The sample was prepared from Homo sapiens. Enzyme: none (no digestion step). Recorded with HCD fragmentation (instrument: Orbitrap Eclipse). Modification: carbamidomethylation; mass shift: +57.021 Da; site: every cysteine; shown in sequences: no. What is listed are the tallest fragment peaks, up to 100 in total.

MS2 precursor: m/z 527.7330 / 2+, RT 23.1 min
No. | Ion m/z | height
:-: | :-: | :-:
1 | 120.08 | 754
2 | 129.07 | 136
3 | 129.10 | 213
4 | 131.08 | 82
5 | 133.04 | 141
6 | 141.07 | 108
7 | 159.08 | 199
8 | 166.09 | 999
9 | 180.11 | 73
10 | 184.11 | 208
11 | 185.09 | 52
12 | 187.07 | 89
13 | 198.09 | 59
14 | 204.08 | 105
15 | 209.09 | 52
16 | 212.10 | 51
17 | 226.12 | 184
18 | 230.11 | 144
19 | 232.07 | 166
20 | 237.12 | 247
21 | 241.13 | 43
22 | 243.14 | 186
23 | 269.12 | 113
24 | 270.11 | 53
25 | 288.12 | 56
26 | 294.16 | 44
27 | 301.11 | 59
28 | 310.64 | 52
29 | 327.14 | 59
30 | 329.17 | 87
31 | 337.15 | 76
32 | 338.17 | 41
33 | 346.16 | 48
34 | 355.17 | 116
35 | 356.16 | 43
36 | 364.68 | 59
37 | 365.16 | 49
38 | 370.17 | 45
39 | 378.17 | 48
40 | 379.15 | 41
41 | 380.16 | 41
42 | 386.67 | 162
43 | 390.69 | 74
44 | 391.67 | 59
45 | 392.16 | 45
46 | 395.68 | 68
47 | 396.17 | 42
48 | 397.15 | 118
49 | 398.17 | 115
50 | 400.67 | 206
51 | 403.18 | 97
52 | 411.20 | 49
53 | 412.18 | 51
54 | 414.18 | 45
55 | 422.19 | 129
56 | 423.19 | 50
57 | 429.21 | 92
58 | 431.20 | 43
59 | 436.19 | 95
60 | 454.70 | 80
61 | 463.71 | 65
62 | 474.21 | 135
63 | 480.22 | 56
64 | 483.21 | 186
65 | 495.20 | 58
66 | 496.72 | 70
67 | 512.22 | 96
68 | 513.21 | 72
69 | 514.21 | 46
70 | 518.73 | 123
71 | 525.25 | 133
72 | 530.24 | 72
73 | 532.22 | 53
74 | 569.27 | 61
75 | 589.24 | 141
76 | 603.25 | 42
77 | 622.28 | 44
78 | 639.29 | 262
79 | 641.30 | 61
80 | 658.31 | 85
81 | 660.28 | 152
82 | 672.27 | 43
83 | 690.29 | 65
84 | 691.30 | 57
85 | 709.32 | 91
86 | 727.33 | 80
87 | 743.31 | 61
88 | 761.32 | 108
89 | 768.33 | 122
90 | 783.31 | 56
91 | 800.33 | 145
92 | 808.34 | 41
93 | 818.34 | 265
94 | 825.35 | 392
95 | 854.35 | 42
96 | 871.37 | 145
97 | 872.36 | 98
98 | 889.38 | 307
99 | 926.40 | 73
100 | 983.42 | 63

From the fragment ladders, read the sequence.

Converting the precursor at m/z 527.7330 (2+) to neutral mass gives 1053.451 Da.

y ladder (C-terminus first), start = water + proton (19.018):
y1 166.09: +147.07 = F
y2 237.12: +71.03 = A
y3 397.15: +160.03 = C(+57.02)
y4 525.25: +128.10 = K
y5 639.29: +114.04 = N
y6 768.33: +129.04 = E
y7 825.35: +57.02 = G
y8 926.40: +101.05 = T
y9 983.42: +57.02 = G
From the end of the y ladder to the whole peptide (MH+): 71.04 = A

The b series goes from the N-terminus, and its starting value is a proton (1.007):
b? 129.07: +128.06 = possibly Q, or A + G (order not shown)
b? 230.11: +101.04 = T
b? 658.31: +428.20 = a gap of unknown composition
b? 818.34: +160.03 = C(+57.02)
b? 889.38: +71.04 = A
Delta (MH+ - H2O - last b): 147.07 = F

The match is the peptide AGTGENKCAF. Its calculated mass is 1053.455 Da.

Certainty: almost certain, 99%
Peak labels: [(120.08, "imm. F"), (129.07, "b_2"), (131.08, "internal-GT-CO"), (133.04, "imm. C(cam)"), (141.07, "internal-GT-H2O"), (159.08, "internal-GT"), (166.09, "y_1"), (187.07, "internal-GE"), (204.08, "internal-CA-CO"), (212.10, "b_3-H2O"), (230.11, "b_3"), (232.07, "internal-CA"), (237.12, "y_2"), (243.14, "internal-NK"), (269.12, "b_4-H2O"), (288.12, "internal-TGE"), (301.11, "internal-GEN"), (397.15, "y_3"), (398.17, "b_5-H2O"), (400.67, "b_8-H2O++"), (403.18, "internal-NKC"), (429.21, "internal-GENK"), (436.19, "b_9-H2O++"), (454.70, "y_8-H2O++"), (463.71, "y_8++"), (474.21, "internal-NKCA"), (483.21, "y_9-H2O++"), (518.73, "precursor-H2O++"), (525.25, "y_4"), (532.22, "internal-ENKC"), (639.29, "y_5"), (641.30, "b_7-NH3"), (658.31, "b_7"), (768.33, "y_6"), (800.33, "b_8-H2O"), (808.34, "y_7-NH3"), (818.34, "b_8"), (825.35, "y_7"), (871.37, "b_9-H2O"), (872.36, "b_9-NH3"), (889.38, "b_9"), (926.40, "y_8"), (983.42, "y_9")]